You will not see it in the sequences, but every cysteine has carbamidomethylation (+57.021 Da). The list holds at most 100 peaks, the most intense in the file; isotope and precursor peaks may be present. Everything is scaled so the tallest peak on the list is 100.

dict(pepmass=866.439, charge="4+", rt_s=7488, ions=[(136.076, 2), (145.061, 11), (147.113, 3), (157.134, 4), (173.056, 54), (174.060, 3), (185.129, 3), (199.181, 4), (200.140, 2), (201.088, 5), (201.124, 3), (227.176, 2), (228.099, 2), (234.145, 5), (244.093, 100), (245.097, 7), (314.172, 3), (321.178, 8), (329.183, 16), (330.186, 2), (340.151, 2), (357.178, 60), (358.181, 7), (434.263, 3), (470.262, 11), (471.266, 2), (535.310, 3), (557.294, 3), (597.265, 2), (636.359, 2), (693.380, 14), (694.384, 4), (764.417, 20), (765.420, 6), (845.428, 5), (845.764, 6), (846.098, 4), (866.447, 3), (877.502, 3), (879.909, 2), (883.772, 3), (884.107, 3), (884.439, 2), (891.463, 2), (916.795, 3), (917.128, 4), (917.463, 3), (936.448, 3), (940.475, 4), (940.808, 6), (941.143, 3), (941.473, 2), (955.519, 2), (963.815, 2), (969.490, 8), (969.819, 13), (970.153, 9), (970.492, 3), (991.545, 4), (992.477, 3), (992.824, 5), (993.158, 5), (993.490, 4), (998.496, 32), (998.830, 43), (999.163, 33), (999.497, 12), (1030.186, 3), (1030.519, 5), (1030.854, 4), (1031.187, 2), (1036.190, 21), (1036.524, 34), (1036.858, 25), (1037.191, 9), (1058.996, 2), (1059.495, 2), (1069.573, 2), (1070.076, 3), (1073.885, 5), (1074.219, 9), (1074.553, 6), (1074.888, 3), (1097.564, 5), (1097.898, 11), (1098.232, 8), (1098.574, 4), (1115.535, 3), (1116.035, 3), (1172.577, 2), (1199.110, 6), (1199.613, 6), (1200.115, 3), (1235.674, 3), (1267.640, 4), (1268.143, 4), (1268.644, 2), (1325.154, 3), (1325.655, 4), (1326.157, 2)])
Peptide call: (+43.01)-EALLSSAVDHGSDEVKFRQDLMNIAGTTLSSK, 0.90
Elemental formula: C146H240N42O53S | Source protein: T-complex protein 1 subunit beta (CCT2, P78371) | Residues whose order the peaks leave open: G11-D13, E14-V15, F17-D20, L21-M22
Fragment matches: [(244.093, "b(2)"), (357.178, "b(3)"), (173.056, "b(1)"), (998.830, "y(28)³⁺ M+1"), (1036.524, "y(29)³⁺ M+1"), (999.163, "y(28)³⁺ M+2"), (998.496, "y(28)³⁺"), (1036.858, "y(29)³⁺ M+2"), (1036.190, "y(29)³⁺"), (764.417, "y(8)"), (329.183, "a(3)"), (693.380, "y(7)"), (969.819, "y(27)³⁺ M+1"), (999.497, "y(28)³⁺ M+3"), (145.061, "a(1)"), (470.262, "b(4)"), (1097.898, "y(31)³⁺ M+1"), (970.153, "y(27)³⁺ M+2"), (1037.191, "y(29)³⁺ M+3"), (1074.219, "y(30)³⁺ M+1"), (969.490, "y(27)³⁺"), (1098.232, "y(31)³⁺ M+2"), (321.178, "y(3)"), (358.181, "b(3) M+1"), (245.097, "b(2) M+1"), (845.764, "y(23)³⁺ M+1"), (765.420, "y(8) M+1"), (1074.553, "y(30)³⁺ M+2"), (1199.613, "y(22)²⁺ M+1"), (1199.110, "y(22)²⁺"), (940.808, "y(26)³⁺ M+1"), (1097.564, "y(31)³⁺"), (234.145, "y(2)"), (1073.885, "y(30)³⁺"), (845.428, "y(23)³⁺"), (1268.143, "y(23)²⁺ M+1"), (1325.655, "y(24)²⁺ M+1"), (940.475, "y(26)³⁺"), (917.128, "y(25)³⁺ M+1"), (846.098, "y(23)³⁺ M+2"), (1267.640, "y(23)²⁺"), (1098.574, "y(31)³⁺ M+3"), (199.181, "int(LL-CO)"), (991.545, "y(10)"), (694.384, "y(7) M+1"), (157.134, "int(AL-CO)"), (185.129, "int(AL)"), (147.113, "y(1)"), (1325.154, "y(24)²⁺"), (877.502, "y(9)"), (1235.674, "y(12)"), (917.463, "y(25)³⁺ M+2"), (941.143, "y(26)³⁺ M+2"), (535.310, "y(5)"), (970.492, "y(27)³⁺ M+3"), (884.107, "y(24)³⁺ M+1"), (1074.888, "y(30)³⁺ M+3"), (883.772, "y(24)³⁺"), (434.263, "y(4)"), (201.124, "int(LS)"), (174.060, "b(1) M+1"), (916.795, "y(25)³⁺"), (1200.115, "y(22)²⁺ M+2"), (1070.076, "y(19)²⁺ M+1"), (557.294, "b(5)"), (636.359, "y(6)"), (1268.644, "y(23)²⁺ M+2"), (884.439, "y(24)³⁺ M+2"), (1069.573, "y(19)²⁺"), (1326.157, "y(24)²⁺ M+2"), (955.519, "y(17)²⁺"), (891.463, "y(16)²⁺"), (471.266, "b(4) M+1"), (941.473, "y(26)³⁺ M+3"), (227.176, "int(LL)"), (330.186, "a(3) M+1")]

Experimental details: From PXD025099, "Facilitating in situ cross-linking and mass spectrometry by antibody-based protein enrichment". This sample is of Homo sapiens origin. The protease here was trypsin. The peptide ions were fragmented by HCD; the mass spectrometer was Q Exactive HF.